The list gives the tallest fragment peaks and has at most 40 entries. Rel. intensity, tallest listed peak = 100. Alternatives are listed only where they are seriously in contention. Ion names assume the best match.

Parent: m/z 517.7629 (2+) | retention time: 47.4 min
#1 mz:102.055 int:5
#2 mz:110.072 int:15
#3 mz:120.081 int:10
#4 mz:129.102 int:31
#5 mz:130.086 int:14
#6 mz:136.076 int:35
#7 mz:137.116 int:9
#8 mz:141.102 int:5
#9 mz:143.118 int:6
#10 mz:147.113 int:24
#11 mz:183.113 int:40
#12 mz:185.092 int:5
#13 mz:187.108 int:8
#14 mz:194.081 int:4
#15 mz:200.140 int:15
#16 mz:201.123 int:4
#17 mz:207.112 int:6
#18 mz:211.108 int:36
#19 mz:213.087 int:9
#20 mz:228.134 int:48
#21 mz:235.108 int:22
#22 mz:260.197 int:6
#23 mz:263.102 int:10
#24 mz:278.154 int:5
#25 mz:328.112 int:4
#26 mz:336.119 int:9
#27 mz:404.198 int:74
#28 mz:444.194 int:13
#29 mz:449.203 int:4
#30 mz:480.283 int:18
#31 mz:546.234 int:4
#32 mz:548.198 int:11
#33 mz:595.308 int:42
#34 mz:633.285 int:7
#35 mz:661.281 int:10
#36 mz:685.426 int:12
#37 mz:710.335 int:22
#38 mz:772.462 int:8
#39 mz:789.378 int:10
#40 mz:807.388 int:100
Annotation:
147.113	y1 +K
260.197	y2 +I
480.283	y4 +GY
595.308	y5 +N(deam)
710.335	y6 +D
807.388	y7 +P
404.198	y7^2
228.134	b2 +LN
129.102	y1-H2O
130.086	y1-NH3
789.378	y7-H2O
211.108	b2-NH3
200.140	a2
185.092	int. PD-CO
213.087	int. PD
328.112	int. PDN(deam)
336.119	int. N(deam)GY
449.203	int. N(deam)GYI
548.198	int. PDN(deam)GY
661.281	int. PDN(deam)GYI
136.076	immonium Y
Best match: LNPDN(deam)GYIK
Chance of being right: 99%
Elemental formula: C46H71N11O16
Error: +3.1 ppm
Organism: Homo sapiens
Precursor neutral mass: 1033.511 Da
Order not shown by the fragments: L1-N2, G6-Y7

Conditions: Sample source (organism): Homo sapiens. For digestion, trypsin was used. Peptides were fragmented with HCD.